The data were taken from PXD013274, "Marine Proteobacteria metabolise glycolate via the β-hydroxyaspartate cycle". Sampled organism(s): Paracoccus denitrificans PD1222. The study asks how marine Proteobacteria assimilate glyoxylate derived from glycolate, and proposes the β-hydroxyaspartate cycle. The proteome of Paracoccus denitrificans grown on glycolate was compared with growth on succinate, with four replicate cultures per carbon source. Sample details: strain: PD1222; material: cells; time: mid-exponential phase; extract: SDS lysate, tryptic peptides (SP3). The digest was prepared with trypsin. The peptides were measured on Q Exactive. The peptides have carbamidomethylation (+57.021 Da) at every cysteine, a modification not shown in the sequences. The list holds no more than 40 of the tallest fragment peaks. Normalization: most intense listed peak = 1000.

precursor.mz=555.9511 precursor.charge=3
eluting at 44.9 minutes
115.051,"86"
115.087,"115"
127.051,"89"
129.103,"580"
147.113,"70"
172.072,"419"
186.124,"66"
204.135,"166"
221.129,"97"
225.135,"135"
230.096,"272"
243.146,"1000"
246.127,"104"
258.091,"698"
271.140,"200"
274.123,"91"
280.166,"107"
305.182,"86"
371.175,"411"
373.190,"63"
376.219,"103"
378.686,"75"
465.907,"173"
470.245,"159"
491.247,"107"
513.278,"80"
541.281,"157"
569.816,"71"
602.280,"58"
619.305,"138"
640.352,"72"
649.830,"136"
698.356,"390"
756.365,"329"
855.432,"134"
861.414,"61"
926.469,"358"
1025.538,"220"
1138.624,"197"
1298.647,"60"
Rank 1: GGGVPCLVAVHQDATGK [almost certain]
Mass error: +0.6 ppm
Explained intensity: 90%
Bonds covered: 15 of 16
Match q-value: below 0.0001
Species: Paracoccus denitrificans
Stretches of unproven order: none
What each peak is: 115.05 [b2], 129.10 [y1-H2O], 147.11 [y1], 172.07 [b3], 186.12 [y2-H2O], 204.14 [y2], 230.10 [internal-PC-CO], 243.15 [a4], 246.13 [y5(2+)], 258.09 [internal-PC], 271.14 [b4], 274.12 [internal-CL], 305.18 [y3], 371.18 [internal-PCL], 373.19 [internal-CLV], 376.22 [y4], 378.69 [y7(2+)], 470.25 [internal-VPCL], 491.25 [y5], 513.28 [y10(2+)], 541.28 [internal-PCLVA], 569.82 [y11(2+)], 602.28 [y6-NH3], 619.31 [y6], 640.35 [internal-PCLVAV], 649.83 [y12(2+)], 698.36 [y13(2+)], 756.37 [y7], 855.43 [y8], 926.47 [y9], 1025.54 [y10], 1138.62 [y11], 1298.65 [y12]